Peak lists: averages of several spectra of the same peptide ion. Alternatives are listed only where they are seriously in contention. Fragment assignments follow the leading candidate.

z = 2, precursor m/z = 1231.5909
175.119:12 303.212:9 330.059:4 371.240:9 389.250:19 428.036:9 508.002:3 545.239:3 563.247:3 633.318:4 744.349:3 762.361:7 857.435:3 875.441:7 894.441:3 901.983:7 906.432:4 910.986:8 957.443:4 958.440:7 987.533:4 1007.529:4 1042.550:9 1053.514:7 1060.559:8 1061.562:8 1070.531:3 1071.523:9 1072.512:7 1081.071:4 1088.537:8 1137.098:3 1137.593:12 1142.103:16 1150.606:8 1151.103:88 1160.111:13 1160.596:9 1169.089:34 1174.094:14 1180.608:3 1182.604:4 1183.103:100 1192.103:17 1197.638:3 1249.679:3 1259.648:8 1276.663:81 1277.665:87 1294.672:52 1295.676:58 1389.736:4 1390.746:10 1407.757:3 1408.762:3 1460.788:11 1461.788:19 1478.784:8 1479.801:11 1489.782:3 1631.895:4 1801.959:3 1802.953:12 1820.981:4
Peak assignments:
y1+ +R	175.119
y3+ +TL	389.250
y5+ +ED	633.318
y6+ +E	762.361
y7+ +L	875.441
y9+ +GK	1060.559
y11+ +PH	1294.672
y12+ +I	1407.757
y13+ +A	1478.784
y3-H2O+	371.240
y6-H2O+	744.349
y7-H2O+	857.435
y9-H2O+	1042.550
y11-H2O+	1276.663
y12-H2O+	1389.736
y13-H2O+	1460.788
y17-H2O+	1801.959
b6-H3PO4+	545.239
b11-H3PO4+	957.443
b12-H3PO4+	1070.531
b18-H2O++	906.432
precursor-H3PO4++	1182.604
y9+ isotope	1061.562
y11-H2O+ isotope	1277.665
y11+ isotope	1295.676
y12+ isotope	1408.762
y13+ isotope	1479.801
Ranking:
* M(+15.99)GST(+79.97)GIGNGIAIPHGKLEEDTLR - 50%
* M(+15.99)GS(+79.97)TGIGNGIAIPHGKLEEDTLR - 50%
The doubt is over which residue is modified.
Protein: Nitrogen regulatory protein (ptsN, P69829)
Species: Escherichia coli

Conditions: Derived from Escherichia coli. MS/MS fragmentation: HCD.